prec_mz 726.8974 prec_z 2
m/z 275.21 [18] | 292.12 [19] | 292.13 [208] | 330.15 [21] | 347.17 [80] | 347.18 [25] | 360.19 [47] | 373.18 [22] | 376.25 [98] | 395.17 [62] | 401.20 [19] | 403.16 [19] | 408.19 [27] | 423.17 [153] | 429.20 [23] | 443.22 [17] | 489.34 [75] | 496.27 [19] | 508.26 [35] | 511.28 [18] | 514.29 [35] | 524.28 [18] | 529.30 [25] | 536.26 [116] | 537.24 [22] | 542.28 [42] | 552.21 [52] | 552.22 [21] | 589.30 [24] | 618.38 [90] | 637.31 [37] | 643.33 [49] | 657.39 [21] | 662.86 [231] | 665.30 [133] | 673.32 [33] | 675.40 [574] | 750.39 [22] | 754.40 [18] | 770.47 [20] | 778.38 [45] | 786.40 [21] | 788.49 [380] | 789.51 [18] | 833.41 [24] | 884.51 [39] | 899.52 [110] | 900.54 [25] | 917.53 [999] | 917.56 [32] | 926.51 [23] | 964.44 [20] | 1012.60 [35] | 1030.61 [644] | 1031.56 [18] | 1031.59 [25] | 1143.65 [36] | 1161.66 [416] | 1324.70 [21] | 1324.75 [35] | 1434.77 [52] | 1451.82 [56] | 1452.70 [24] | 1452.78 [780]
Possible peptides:
  GAYMIEIGEITKK - very high, 99%
Modifications: none | Elemental formula: C65H109N15O20S | Precursor mass error: +7.5 ppm | Bonds covered: 10 of 12 | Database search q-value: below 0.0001 | Precursor neutral mass: 1451.780 Da | Residues whose order the peaks leave open: G1-A2
Annotated peaks:
m/z 275.21 [18] y2+ | 292.12 [19] n/a | 292.13 [208] b3+ | 330.15 [21] n/a | 347.17 [80] n/a | 347.18 [25] n/a | 360.19 [47] n/a | 373.18 [22] n/a | 376.25 [98] y3+ | 395.17 [62] a4+ | 401.20 [19] int(GEIT) | 403.16 [19] n/a | 408.19 [27] int(YMI) | 423.17 [153] b4+ | 429.20 [23] int(EIGE) | 443.22 [17] n/a | 489.34 [75] y4+ | 496.27 [19] n/a | 508.26 [35] n/a | 511.28 [18] n/a | 514.29 [35] n/a | 524.28 [18] n/a | 529.30 [25] n/a | 536.26 [116] b5+ | 537.24 [22] n/a | 542.28 [42] n/a | 552.21 [52] n/a | 552.22 [21] n/a | 589.30 [24] n/a | 618.38 [90] y5+ | 637.31 [37] a6+ | 643.33 [49] n/a | 657.39 [21] y6-H2O+ | 662.86 [231] y11++ | 665.30 [133] b6+ | 673.32 [33] n/a | 675.40 [574] y6+ | 750.39 [22] n/a | 754.40 [18] n/a | 770.47 [20] y7-H2O+ | 778.38 [45] b7+ | 786.40 [21] n/a | 788.49 [380] y7+ | 789.51 [18] n/a | 833.41 [24] n/a | 884.51 [39] n/a | 899.52 [110] y8-H2O+ | 900.54 [25] n/a | 917.53 [999] y8+ | 917.56 [32] n/a | 926.51 [23] n/a | 964.44 [20] b9+ | 1012.60 [35] y9-H2O+ | 1030.61 [644] y9+ | 1031.56 [18] n/a | 1031.59 [25] n/a | 1143.65 [36] y10-H2O+ | 1161.66 [416] y10+ | 1324.70 [21] n/a | 1324.75 [35] n/a | 1434.77 [52] n/a | 1451.82 [56] n/a | 1452.70 [24] n/a | 1452.78 [780] p+

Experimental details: The specimen is from Chryseobacterium nematophagum. Conditions of this sample: material: culture supernatant (secreted proteins); genotype: wild type; time: overnight culture; extract: TCA precipitation. The protease used was trypsin. Spectrometer: timsTOF HT.